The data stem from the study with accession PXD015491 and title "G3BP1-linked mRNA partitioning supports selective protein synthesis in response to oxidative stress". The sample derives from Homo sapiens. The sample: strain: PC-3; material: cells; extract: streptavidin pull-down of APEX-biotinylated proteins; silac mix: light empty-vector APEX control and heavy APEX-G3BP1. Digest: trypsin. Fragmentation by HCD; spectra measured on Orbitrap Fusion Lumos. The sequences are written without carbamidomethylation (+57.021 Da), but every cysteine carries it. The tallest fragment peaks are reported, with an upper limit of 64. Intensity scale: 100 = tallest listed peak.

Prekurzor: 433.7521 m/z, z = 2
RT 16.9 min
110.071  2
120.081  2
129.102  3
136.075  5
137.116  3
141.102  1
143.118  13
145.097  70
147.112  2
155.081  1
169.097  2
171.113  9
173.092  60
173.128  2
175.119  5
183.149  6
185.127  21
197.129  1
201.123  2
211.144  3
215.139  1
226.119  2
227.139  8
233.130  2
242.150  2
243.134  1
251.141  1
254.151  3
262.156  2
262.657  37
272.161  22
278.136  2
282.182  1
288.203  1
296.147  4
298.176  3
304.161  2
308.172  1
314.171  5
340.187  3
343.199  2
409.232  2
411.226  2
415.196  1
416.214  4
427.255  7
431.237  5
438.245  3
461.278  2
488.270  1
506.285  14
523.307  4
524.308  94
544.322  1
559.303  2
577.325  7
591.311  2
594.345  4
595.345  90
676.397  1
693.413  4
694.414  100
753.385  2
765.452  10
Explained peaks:
y1+: 185.127
y2+: 314.171
y3+: 427.255
y4+: 524.308
y4++: 262.657
y5+: 595.345
y5++: 298.176
y6+: 694.414
y7+: 765.452
b2+: 173.092
b3+: 272.161
b4+: 343.199
y6-H2O+: 676.397
b2-H2O+: 155.081
b3-H2O+: 254.151
a2+: 145.097
internal AP-CO: 141.102
internal AV-CO: 143.118
internal AP: 169.097
internal AV: 171.113
internal PI-CO: 183.149
internal PI: 211.144
internal IE-CO: 215.139
internal AVA: 242.150
internal IE: 243.134
internal API: 282.182
internal PIE: 340.187
internal APIE: 411.226
Potential peptides:
1. TAVAPIER[Label:13C(6)15N(4)], 99%
Mods: a heavy SILAC label on R8; Calculated mass: 865.4897 Da; Error: -0.0 ppm; Intensity explained: 84%; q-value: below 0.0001; Stretches of unproven order: none